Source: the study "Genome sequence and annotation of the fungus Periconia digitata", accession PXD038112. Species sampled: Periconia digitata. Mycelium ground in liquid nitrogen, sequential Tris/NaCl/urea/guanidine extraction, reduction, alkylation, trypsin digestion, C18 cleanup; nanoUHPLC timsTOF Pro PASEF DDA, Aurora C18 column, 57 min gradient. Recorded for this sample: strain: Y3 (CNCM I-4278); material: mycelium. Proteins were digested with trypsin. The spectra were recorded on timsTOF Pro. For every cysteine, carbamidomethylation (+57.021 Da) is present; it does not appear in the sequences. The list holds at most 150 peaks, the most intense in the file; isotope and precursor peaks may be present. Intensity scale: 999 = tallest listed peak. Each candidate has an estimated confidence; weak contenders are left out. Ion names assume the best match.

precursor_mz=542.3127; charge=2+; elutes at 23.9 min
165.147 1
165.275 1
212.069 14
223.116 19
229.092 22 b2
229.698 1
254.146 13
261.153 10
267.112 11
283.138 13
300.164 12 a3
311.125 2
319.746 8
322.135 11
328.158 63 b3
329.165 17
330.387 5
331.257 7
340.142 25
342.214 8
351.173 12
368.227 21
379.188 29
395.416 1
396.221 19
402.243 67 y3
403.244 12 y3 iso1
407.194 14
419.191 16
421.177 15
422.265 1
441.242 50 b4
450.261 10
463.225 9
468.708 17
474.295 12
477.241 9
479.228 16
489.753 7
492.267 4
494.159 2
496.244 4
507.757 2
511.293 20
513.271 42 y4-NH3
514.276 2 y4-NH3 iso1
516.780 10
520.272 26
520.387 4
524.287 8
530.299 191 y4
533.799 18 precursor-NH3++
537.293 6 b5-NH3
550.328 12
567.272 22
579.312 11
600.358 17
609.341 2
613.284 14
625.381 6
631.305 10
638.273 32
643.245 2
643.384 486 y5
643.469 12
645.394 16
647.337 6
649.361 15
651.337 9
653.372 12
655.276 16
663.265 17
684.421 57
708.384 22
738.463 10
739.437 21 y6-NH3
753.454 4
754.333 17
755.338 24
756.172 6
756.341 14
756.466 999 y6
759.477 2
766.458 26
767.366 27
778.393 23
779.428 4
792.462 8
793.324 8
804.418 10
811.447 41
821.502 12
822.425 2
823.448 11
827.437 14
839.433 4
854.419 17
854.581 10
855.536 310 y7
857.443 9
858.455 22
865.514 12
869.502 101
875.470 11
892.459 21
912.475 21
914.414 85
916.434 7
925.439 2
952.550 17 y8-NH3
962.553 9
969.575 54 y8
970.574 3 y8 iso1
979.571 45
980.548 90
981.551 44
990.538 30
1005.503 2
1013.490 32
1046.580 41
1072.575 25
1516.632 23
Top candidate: NNVLIQLNR
Confidence: 99%
Modified residues: none; Elemental formula: C46H82N16O14; Precursor mass error: -8.1 ppm; Share of listed intensity explained: 58%; Protein match: Catalase (PDIGIT_LOCUS8068, A0A9W4UIM9); Protein positions: 524-532; Precursor neutral mass: 1082.611 Da; Residues the ladder does not order: L7-R9